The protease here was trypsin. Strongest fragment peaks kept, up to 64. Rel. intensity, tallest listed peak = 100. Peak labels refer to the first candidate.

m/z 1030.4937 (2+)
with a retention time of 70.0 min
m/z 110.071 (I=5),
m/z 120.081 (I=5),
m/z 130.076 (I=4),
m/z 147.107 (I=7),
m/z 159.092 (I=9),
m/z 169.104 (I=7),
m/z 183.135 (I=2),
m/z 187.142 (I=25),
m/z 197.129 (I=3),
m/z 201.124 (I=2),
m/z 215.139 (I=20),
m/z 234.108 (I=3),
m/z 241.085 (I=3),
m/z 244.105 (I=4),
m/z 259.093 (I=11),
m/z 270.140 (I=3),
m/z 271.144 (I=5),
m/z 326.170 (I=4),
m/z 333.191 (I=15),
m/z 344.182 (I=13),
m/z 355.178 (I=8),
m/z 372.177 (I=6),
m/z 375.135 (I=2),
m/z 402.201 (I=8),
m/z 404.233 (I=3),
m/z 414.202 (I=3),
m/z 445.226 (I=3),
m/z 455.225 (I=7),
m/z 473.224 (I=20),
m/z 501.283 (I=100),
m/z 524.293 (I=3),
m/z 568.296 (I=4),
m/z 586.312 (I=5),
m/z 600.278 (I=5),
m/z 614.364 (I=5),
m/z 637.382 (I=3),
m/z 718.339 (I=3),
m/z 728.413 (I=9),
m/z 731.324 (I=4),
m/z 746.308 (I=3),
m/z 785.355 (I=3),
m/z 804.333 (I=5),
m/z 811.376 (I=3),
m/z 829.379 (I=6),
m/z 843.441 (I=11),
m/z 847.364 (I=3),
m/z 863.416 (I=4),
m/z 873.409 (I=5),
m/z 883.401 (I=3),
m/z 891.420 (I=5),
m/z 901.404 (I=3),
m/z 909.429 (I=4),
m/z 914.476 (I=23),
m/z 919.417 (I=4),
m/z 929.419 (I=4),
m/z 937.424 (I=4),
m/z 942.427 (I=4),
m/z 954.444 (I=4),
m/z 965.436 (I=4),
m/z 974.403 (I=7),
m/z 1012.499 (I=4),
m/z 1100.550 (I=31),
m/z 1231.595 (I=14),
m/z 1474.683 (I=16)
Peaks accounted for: y2 +WK = 333.191; y3 +A = 404.233; y4 +P = 501.283; y5 +I = 614.364; y6 +N = 728.413; y7 +D = 843.441; y8 +A = 914.476; y9 +W = 1100.550; y10 +M = 1231.595; y12 +DQ = 1474.683; b2 +TL = 215.139; b3 +E = 344.182; b4 +E = 473.224; b5 +I = 586.312; b7 +DQ = 829.379; b2-H2O = 197.129; b3-H2O = 326.170; b5-H2O = 568.296; b7-H2O = 811.376; b8-H2O = 942.427; a2 = 187.142; internal EE = 259.093; internal PAW = 355.178; internal LEE = 372.177; internal DQM = 375.135; internal ADNI = 414.202; imm W = 159.092
Assignment: TLEEIDQMWADNIPAWK, 99%
Modifications: none | Elemental formula: C93H138N22O29S | Theoretical neutral mass: 2058.9721 Da | Intensity explained: 71%